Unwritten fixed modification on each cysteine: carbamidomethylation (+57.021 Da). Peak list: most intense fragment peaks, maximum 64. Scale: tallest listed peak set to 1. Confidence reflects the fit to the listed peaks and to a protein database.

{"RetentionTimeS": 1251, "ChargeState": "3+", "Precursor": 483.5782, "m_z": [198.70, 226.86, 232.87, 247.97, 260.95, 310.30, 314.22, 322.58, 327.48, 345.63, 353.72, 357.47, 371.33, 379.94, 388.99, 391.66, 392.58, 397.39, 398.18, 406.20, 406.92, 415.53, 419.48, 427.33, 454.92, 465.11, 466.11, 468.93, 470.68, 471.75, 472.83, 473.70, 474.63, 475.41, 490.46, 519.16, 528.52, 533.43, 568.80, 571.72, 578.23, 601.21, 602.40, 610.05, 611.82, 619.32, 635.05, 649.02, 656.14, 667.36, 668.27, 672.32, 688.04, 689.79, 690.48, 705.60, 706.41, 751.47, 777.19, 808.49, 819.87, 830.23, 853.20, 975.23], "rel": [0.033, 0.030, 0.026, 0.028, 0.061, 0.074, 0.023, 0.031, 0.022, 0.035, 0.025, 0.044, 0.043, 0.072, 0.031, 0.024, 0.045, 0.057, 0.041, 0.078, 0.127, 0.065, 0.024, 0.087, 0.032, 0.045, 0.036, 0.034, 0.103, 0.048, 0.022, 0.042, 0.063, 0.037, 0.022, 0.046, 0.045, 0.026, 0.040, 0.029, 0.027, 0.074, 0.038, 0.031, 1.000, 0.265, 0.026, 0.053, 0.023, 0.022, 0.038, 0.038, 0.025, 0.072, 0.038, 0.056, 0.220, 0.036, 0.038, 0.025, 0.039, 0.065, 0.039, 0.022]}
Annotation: 619.32: y5, 690.48: y6, 470.68: y8++, 672.32: b6, 830.23: b8, 611.82: y11-H2O++, 406.92: b8-H2O++
Rank 1: AHDANYSAPIYVK, high, 98%
Elemental formula: C66H97N17O20
Monoisotopic mass: 1447.7096 Da
Error: +2.2 ppm
Share of listed intensity explained: 40%
Cleavages seen: 4 of 12
Protein: DNA-directed RNA polymerase subunit beta (rpoB, A0A2T5IJE2)
Position in protein: 83-95
Species: Trichococcus patagoniensis
Stretches of unproven order: A1-N5, P9-K13

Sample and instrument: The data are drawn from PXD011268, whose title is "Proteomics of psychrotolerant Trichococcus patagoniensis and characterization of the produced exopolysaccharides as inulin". Organism(s): Trichococcus patagoniensis. The sample: strain: DSM 18806T; material: cells; treatment: growth at 30 °C; extract: French press lysate, in-gel tryptic digest; fraction: gel slice a. Digested with trypsin. Spectra from LTQ Orbitrap, fragmentation method CID. Expect fragment mass errors of up to 0.5 m/z.